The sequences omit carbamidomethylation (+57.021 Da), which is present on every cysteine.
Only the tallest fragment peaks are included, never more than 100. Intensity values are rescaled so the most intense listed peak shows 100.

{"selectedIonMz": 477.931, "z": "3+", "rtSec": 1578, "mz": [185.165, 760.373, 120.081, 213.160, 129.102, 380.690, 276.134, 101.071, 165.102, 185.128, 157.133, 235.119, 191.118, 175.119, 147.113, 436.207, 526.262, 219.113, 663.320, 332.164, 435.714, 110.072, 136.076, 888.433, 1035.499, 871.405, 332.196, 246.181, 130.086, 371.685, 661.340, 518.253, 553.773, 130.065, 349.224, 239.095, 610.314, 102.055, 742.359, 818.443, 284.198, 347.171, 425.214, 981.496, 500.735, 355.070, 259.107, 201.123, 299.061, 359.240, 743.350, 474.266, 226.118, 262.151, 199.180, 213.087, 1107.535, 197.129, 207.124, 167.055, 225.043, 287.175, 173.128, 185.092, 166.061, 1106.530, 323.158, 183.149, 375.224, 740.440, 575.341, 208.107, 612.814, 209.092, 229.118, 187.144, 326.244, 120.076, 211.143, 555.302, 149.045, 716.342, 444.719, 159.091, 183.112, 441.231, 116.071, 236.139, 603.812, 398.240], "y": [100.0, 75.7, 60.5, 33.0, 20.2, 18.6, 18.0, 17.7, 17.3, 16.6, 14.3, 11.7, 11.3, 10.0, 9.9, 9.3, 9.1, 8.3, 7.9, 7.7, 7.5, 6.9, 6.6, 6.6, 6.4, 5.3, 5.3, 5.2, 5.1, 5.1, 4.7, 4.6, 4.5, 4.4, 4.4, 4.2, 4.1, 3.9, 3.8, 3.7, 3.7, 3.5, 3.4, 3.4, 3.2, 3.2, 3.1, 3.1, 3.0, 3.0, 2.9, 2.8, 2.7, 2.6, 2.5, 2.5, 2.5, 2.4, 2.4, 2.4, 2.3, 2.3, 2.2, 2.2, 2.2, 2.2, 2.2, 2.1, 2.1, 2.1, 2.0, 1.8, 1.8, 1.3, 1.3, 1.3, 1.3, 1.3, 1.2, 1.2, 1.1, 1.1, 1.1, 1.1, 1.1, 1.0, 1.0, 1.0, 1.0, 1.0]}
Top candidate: LVLAFQPHTYSR [secure, 99%]
Modifications: none
Elemental formula: C67H102N18O17
Matched intensity: 77%
Cleavages seen: 10 of 11
Source protein: UDP-N-acetylmuramate--L-alanine ligase (murC, C7G8C2)
Species: Roseburia intestinalis
Observed mass: 1430.771 Da
Order taken from the database: L1-V2
Peak assignments:
185.165 → a2
760.373 → y6
120.081 → imm(F)
213.160 → b2
380.690 → y6(2+)
276.134 → int FQ
101.071 → imm(Q)
185.128 → int LA
157.133 → int LA-CO
235.119 → int PH
191.118 → int AF-CO
175.119 → y1
436.207 → y7-NH3(2+)
526.262 → y4
219.113 → int AF
663.320 → y5
332.164 → y5(2+)
435.714 → y7-H2O(2+)
110.072 → imm(H)
136.076 → imm(Y)
888.433 → y7
1035.499 → y8
871.405 → y7-NH3
332.196 → int LAF
371.685 → y6-H2O(2+)
518.253 → y8(2+)
553.773 → y9(2+)
610.314 → y10(2+)
742.359 → y6-H2O
284.198 → int VLA
347.171 → int AFQ
425.214 → y3
743.350 → y6-NH3
226.118 → int QP
262.151 → y2
1107.535 → y9 iso1
207.124 → int PH-CO
1106.530 → y9
323.158 → y5-H2O(2+)
326.244 → b3
444.719 → y7(2+)

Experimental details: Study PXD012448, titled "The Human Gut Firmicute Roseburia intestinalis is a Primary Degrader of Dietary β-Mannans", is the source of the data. Sample species: Roseburia intestinalis L1-82. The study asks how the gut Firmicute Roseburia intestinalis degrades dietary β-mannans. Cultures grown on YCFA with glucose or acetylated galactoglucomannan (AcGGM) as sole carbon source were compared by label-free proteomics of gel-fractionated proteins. Recorded for this sample: strain: L1-82; genome: PRJNA30005; medium: YCFA with 0.5% acetylated galactoglucomannan; time: mid-exponential phase. The digest was prepared with trypsin. Data were collected with HCD fragmentation on Q Exactive.